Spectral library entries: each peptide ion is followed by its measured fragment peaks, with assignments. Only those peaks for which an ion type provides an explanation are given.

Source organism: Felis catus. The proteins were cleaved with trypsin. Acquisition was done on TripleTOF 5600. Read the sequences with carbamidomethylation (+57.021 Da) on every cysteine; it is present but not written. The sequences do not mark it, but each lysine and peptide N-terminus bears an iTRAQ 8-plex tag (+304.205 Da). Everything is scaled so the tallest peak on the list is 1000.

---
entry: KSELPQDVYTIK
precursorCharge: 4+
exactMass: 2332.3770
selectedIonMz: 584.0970
masses: [136.075,305.210,341.144,451.309,477.291,564.404,665.455,703.921,737.522,828.501,953.592,1066.653,1291.782,1406.790]
heights: [685,270,489,1000,402,184,151,102,126,97,74,405,78,539]
assignment: ["imm Y","intact tag","internal PQD","y1","b3^2","y2","y3","b7^2","b1","y4","b3","b4","b6","b7"]
Chance of being right: 99%

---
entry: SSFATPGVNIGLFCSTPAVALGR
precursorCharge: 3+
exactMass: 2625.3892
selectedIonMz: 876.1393
masses: [155.081,175.119,232.143,254.153,268.164,368.192,392.242,416.266,436.245,598.349,608.326,666.395,669.391,683.409,697.395,770.436,780.420,784.477,798.417,871.508,1031.543,1051.572,1165.605,1178.601,1291.707,1335.700,1348.718]
heights: [131,204,167,138,139,475,102,158,111,111,139,102,157,483,269,129,353,194,1000,158,445,130,313,287,122,266,374]
assignment: ["internal PG","y1","y2","internal PGV","internal PAV","internal PGVN","b1","y4","y9^2","a3","b3-H2O","y7-NH3","a4","y7","b4","a5","b5-H2O","y8","b5","y9","y10","b8","b9","y11","y12","b11","y13"]
Chance of being right: 99%

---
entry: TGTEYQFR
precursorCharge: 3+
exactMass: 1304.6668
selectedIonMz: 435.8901
masses: [136.078,175.118,322.186,406.271,430.230,433.216,450.253,463.282,546.323,613.315,742.364,843.409]
heights: [1000,675,259,363,364,415,222,210,259,830,467,104]
assignment: ["imm Y","y1","y2","b1","parent-NH3^3","y3-NH3","y3","b2","b3-H2O","y4","y5","y6"]
Chance of being right: 99%

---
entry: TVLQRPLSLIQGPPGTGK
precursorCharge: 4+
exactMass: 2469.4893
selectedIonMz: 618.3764
masses: [406.259,451.323,505.328,508.343,591.374,609.382,648.401,666.410,713.463,763.448,860.523,1112.715,1181.734,1182.720,1199.739,1284.827,1312.826,1553.953]
heights: [296,262,268,315,262,207,334,430,208,127,231,127,148,140,745,153,1000,201]
assignment: ["b1","y1","b2","y2","y3-H2O","y3","y4-H2O","y4","b10^2","y5","y6","b7","b8-H2O","b8-NH3","b8","a9","b9","b11"]
Chance of being right: 99%

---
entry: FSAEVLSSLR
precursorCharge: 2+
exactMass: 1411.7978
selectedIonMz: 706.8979
masses: [175.118,288.206,305.211,452.280,521.304,539.316,558.334,674.418,785.451,803.477,838.460,874.500,961.547,1412.812]
heights: [234,133,234,309,83,116,88,108,125,91,165,108,487,1000]
assignment: ["y1","y2","intact tag","b1","b2-H2O","b2","y5-NH3","y6","y7-H2O","y7","b5","y8","y9","parent"]
Chance of being right: 99%